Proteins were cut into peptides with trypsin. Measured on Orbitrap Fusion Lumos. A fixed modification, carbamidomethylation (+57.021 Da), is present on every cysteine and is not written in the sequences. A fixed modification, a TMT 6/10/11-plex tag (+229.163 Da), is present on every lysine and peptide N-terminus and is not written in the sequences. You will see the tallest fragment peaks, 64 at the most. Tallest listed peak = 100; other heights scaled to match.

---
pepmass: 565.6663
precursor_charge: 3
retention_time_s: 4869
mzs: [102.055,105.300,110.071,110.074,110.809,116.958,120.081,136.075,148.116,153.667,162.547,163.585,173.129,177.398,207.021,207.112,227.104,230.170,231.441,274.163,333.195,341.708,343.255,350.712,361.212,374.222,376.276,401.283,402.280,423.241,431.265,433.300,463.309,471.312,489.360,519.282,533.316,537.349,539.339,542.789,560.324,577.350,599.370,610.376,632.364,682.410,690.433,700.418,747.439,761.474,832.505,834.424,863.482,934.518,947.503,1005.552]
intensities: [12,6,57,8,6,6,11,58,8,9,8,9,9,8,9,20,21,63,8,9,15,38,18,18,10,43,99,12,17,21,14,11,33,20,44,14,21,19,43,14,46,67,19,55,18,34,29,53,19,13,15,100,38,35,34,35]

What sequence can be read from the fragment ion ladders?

At charge 3+, a precursor m/z of 565.6663 gives a neutral mass of 1693.977 Da.

Reading from the C-terminal end, the y series starts at water plus a proton (19.018):
y1 376.276: +357.258 = K(+229.16)
y2 463.309: +87.033 = S
y3 577.350: +114.041 = N
y4 690.433: +113.083 = L/I
y5 761.474: +71.041 = A
y6 832.505: +71.031 = A
What is left from the last y ion to MH+: 862.48 = an unread stretch

b ions, from the N-terminus, starting at a proton (1.007):
b1 343.255: +342.248 = L/I with the terminal +229.16
b2 471.312: +128.057 = Q
b3 599.370: +128.058 = Q
b4 700.418: +101.048 = T
b5 863.482: +163.064 = Y
b6 934.518: +71.036 = A
b7 1005.552: +71.034 = A

The matched peptide reads LQQTYAALNSK and has a calculated mass of 1693.977 Da. Telling L from I takes more than these masses.

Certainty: secure
Assigned peaks: 136.075 -> Y immonium; 230.170 -> cleaved tag; 343.255 -> b1; 376.276 -> y1; 463.309 -> y2; 471.312 -> b2; 560.324 -> y3-NH3; 577.350 -> y3; 599.370 -> b3; 682.410 -> b4-H2O; 690.433 -> y4; 700.418 -> b4; 761.474 -> y5; 832.505 -> y6; 863.482 -> b5; 934.518 -> b6; 1005.552 -> b7